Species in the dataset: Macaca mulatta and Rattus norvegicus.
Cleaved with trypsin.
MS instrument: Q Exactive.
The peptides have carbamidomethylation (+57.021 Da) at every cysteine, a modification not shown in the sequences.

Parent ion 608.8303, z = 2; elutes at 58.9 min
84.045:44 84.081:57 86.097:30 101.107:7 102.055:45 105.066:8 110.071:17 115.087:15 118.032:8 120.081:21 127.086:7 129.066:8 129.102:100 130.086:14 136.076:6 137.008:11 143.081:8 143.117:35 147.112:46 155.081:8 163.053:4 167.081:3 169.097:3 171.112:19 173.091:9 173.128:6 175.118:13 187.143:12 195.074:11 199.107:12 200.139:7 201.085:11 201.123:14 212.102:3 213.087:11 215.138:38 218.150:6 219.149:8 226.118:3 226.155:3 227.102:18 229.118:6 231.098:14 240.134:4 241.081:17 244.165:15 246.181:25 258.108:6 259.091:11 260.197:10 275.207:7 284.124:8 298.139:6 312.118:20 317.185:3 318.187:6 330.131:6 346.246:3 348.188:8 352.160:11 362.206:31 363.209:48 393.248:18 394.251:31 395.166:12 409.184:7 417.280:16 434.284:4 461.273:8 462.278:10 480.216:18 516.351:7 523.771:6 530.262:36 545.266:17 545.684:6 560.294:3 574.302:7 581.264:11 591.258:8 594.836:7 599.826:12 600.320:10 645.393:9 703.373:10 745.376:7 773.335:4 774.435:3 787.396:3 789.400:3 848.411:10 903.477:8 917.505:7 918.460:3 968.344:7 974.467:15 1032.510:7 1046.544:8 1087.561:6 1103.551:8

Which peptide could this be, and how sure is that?
- AVETLNQLNSK 95%

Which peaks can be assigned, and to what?
129.102 = y1-H2O, 84.081 = Imm-K-NH3, 147.112 = y1, 102.055 = Imm-E, 84.045 = Imm-E-H2O, 143.117 = a2, 86.097 = Imm-L/I, 171.112 = b2, 130.086 = y1-NH3, 599.826 = precursor-H2O^2, 703.373 = y6, 600.320 = precursor-NH3^2, 1046.544 = y9, 348.188 = y3, 461.273 = y4, 917.505 = y8, 101.107 = Imm-K, 523.771 = y9^2
Likely also present: EEAAEEKGEEPEAEEEEVAAKK (4+), giving 259.091 = b2, 275.207 = y2, 330.131 = b3, 346.246 = y3, 417.280 = y4, 516.351 = y5, 645.393 = y6, 774.435 = y7, 903.477 = y8, 1103.551 = y10